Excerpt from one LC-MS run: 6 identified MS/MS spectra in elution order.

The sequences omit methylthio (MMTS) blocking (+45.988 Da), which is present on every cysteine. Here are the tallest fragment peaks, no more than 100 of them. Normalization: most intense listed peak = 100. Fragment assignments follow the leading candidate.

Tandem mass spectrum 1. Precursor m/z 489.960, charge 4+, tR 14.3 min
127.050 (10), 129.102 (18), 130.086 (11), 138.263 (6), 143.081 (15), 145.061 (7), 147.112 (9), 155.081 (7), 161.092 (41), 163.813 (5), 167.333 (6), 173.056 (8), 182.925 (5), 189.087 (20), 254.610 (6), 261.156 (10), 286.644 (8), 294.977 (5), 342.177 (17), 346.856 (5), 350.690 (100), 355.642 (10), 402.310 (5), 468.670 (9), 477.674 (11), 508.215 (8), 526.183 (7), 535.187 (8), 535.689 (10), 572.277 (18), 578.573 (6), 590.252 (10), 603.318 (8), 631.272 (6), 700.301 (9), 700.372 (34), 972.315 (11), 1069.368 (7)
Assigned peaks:
ion	m/z
y1	147.112
y2	261.156
y5	603.318
y6	700.372
y6 2+	350.690
y11 2+	631.272
y16 3+	590.252
b2	189.087
y1-H2O	129.102
y1-NH3	130.086
y6-NH3 2+	342.177
a2	161.092
internal-GS-H2O	127.050
internal-GS	145.061
internal-PG	155.081
internal-PGSEH	508.215
Ranking:
  TSPGSEHSDEDDPGRENK, probability 90%

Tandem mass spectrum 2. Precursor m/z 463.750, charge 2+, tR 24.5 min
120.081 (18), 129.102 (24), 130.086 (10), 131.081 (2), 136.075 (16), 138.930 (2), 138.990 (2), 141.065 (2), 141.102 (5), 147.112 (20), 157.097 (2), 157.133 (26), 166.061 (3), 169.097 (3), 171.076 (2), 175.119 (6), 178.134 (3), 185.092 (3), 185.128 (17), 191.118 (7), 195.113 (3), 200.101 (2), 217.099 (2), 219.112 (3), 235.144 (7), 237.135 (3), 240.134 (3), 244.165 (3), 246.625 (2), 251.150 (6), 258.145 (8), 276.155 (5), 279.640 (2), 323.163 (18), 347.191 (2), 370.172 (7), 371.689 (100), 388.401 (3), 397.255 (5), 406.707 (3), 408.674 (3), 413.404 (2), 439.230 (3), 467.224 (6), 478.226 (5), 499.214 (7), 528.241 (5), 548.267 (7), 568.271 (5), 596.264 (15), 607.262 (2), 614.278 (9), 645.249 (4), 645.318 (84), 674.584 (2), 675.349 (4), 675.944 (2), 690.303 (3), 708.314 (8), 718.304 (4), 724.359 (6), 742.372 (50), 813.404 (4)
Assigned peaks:
ion	m/z
y1	147.112
y2	276.155
y3	347.191
y5	548.267
y6	645.318
y6 2+	323.163
y7	742.372
y7 2+	371.689
y8	813.404
b2	185.128
y1-H2O	129.102
y1-NH3	130.086
y2-H2O	258.145
y7-H2O	724.359
a2	157.133
internal-AP-CO	141.102
internal-PS-CO	157.097
internal-AP	169.097
internal-PS	185.092
internal-PP	195.113
internal-PSNA	370.172
internal-PPSNA	467.224
internal-PSNAE	499.214
internal-PPSNAE	596.264
Ranking:
  IAPPSNAEK, probability 99%

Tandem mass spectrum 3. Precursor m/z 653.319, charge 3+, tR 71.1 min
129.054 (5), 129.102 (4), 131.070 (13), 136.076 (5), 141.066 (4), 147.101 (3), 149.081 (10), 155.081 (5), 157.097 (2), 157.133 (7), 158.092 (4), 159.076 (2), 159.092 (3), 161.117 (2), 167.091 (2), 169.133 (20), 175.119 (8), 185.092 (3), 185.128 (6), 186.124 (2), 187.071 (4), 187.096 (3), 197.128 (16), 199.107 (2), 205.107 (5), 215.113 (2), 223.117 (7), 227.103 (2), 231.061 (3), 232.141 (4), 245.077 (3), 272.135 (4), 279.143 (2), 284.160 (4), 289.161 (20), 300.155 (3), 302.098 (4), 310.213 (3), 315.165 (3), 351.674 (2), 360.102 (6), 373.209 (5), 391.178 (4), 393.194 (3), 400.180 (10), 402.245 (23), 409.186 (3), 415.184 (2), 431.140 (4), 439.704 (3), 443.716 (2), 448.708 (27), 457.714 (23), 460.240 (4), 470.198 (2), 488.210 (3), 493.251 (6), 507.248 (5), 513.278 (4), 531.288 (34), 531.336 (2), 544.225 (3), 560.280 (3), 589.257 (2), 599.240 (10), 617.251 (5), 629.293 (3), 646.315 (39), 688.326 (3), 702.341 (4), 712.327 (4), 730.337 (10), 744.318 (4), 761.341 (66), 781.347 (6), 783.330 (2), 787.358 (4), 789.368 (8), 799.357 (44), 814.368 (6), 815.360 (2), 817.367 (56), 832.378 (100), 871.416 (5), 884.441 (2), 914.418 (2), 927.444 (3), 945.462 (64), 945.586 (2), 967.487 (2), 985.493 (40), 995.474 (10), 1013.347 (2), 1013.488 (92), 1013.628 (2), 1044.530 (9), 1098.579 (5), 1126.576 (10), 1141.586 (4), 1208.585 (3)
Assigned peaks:
ion	m/z
y1	175.119
y2	232.141
y3	289.161
y4	402.245
y5	531.288
y6	646.315
y7	761.341
y8	832.378
y9	945.462
y10	1044.530
y11	1141.586
b4	488.210
b5	617.251
b6	730.337
b7	817.367
b7 2+	409.186
b8	914.418
b8 2+	457.714
b9	1013.488
b9 2+	507.248
b10	1126.576
y1-NH3	158.092
y2-NH3	215.113
y3-NH3	272.135
y5-H2O	513.278
y6-NH3	629.293
y7-NH3	744.318
y8-H2O	814.368
y9-H2O	927.444
b4-H2O	470.198
b5-H2O	599.240
b6-H2O	712.327
b7-H2O	799.357
b7-H2O 2+	400.180
b8-H2O 2+	448.708
b9-H2O	995.474
a5	589.257
a6	702.341
a7	789.368
a9	985.493
a10	1098.579
internal-SP-CO	157.097
internal-IA-CO	157.133
internal-AD-CO	159.076
internal-PV-CO	169.133
internal-SP	185.092
internal-IA	185.128
internal-AD	187.071
internal-PV	197.128
internal-DD	231.061
internal-DE	245.077
internal-SPV	284.160
internal-IAD	300.155
internal-ADD	302.098
internal-PVI	310.213
internal-DDE	360.102
internal-IADD	415.184
internal-ADDE	431.140
Ranking:
  ESDRELSPVIADDELGGR, probability 99%

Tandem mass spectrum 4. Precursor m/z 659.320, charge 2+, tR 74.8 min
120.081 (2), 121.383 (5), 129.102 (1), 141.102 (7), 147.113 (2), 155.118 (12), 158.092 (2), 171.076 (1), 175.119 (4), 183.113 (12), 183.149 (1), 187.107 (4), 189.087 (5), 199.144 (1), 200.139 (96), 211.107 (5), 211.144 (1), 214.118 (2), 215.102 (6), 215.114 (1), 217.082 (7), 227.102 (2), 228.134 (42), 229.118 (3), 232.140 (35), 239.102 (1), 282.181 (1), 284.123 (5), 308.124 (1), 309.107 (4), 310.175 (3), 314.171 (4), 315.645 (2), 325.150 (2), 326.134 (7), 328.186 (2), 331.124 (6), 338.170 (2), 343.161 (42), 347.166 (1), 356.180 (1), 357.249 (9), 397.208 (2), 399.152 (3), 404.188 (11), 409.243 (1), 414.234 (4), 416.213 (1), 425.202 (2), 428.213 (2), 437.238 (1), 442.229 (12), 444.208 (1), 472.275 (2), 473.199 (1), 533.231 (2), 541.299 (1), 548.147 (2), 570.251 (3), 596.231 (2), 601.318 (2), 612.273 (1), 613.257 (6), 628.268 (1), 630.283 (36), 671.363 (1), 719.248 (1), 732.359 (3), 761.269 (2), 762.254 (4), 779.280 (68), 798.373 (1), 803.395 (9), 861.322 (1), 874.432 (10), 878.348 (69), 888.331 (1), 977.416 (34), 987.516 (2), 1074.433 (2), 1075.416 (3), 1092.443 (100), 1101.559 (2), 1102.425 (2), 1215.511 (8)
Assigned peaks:
ion	m/z
y1	147.113
y3	357.249
y4	472.275
y5	601.318
y6	732.359
y7	803.395
y8	874.432
y9	987.516
y10	1101.559
b2	217.082
b3	331.124
b4	444.208
y1-H2O	129.102
a2	189.087
a4	416.213
Ranking:
  SENLAAMEDPLK, probability 90%

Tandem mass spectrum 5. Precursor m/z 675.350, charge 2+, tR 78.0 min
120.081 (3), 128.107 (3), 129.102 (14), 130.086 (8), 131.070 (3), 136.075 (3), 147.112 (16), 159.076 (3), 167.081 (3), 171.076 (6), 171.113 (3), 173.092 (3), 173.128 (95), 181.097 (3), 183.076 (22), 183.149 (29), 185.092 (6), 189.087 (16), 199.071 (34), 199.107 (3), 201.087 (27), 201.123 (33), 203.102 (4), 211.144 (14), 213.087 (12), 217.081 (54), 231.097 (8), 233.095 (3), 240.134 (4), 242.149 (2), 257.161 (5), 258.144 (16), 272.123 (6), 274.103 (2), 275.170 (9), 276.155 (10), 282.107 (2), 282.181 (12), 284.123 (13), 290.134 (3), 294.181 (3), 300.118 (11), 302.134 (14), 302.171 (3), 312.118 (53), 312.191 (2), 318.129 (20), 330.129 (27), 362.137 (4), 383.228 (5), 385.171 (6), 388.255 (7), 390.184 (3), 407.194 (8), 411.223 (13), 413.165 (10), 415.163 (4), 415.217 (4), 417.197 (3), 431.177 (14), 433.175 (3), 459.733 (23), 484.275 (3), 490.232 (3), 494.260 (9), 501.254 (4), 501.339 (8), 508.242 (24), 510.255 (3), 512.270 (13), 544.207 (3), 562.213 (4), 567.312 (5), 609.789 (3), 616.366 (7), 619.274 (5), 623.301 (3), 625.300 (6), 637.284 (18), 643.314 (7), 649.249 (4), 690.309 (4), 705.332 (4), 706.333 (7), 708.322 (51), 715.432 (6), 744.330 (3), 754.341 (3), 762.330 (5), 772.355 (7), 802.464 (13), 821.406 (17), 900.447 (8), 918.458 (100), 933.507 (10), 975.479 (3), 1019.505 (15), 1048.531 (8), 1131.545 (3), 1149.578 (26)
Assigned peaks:
ion	m/z
y1	147.112
y2	275.170
y3	388.255
y4	501.339
y5	616.366
y6	715.432
y7	802.464
y8	933.507
y9	1048.531
y10	1149.578
b2	201.123
b3	302.171
b4	417.197
y1-H2O	129.102
y1-NH3	130.086
y2-H2O	257.161
y2-NH3	258.144
a2	173.128
internal-SVD-H2O	284.123
internal-SVD	302.134
internal-SVDL	415.217
internal-DMSV	433.175
Ranking:
  TVTDMSVDLIQK, probability 99%

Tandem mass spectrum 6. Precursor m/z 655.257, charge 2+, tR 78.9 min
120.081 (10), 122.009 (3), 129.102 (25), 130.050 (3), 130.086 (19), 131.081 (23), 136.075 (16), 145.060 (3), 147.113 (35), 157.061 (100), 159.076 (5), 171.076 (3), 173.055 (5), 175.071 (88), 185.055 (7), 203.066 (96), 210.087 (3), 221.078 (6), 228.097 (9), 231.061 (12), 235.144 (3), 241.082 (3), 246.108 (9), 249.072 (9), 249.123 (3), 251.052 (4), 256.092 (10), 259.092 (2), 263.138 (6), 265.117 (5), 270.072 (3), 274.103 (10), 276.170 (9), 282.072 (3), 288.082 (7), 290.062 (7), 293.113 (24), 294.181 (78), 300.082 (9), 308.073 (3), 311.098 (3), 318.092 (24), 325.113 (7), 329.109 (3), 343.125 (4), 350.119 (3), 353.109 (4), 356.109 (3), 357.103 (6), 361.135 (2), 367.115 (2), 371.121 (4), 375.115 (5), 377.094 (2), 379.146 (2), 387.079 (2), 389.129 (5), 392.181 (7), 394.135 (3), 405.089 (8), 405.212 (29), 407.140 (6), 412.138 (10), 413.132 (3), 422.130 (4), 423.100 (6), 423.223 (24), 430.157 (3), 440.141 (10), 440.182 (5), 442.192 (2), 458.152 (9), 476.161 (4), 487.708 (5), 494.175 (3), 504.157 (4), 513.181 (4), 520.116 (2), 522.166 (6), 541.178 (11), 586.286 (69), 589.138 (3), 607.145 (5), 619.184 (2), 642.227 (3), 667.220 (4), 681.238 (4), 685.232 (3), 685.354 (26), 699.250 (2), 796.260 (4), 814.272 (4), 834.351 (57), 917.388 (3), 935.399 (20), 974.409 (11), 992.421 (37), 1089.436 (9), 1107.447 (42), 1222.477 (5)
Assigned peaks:
ion	m/z
y1	147.113
y2	294.181
y3	423.223
y4	586.286
y5	685.354
y6	834.351
y7	935.399
y8	992.421
y9	1107.447
y10	1222.477
b2	203.066
b3	318.092
b4	375.115
b5	476.161
y1-H2O	129.102
y1-NH3	130.086
y2-H2O	276.170
y3-H2O	405.212
y7-H2O	917.388
y8-H2O	974.409
y8-H2O 2+	487.708
y9-H2O	1089.436
b2-H2O	185.055
b3-H2O	300.082
b4-H2O	357.103
b5-H2O	458.152
b6-H2O	607.145
a2	175.071
internal-GT-CO	131.081
internal-DG-CO	145.060
internal-GT	159.076
internal-DG	173.055
internal-CV-CO	221.078
internal-DD	231.061
internal-VY-CO	235.144
internal-CV	249.072
internal-TC	251.052
internal-DGT-H2O	256.092
internal-VY	263.138
internal-YE-CO	265.117
internal-DGT	274.103
internal-DDG	288.082
internal-GTC-H2O	290.062
internal-YE	293.113
internal-GTC	308.073
internal-TCV	350.119
internal-DDGT	389.129
internal-VYE	392.181
internal-GTCV	407.140
internal-CVY	412.138
internal-DGTC	423.100
internal-YEF	440.182
internal-TCVY	513.181
internal-CVYE	541.178
imm(F)	120.081
imm(Y)	136.075
Ranking:
  SDDGTCVYEFK, probability 99%

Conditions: This one is from Marchantia polymorpha. The protease here was trypsin. The mass spectrometer used was Orbitrap Exploris 480, with HCD as the fragmentation method.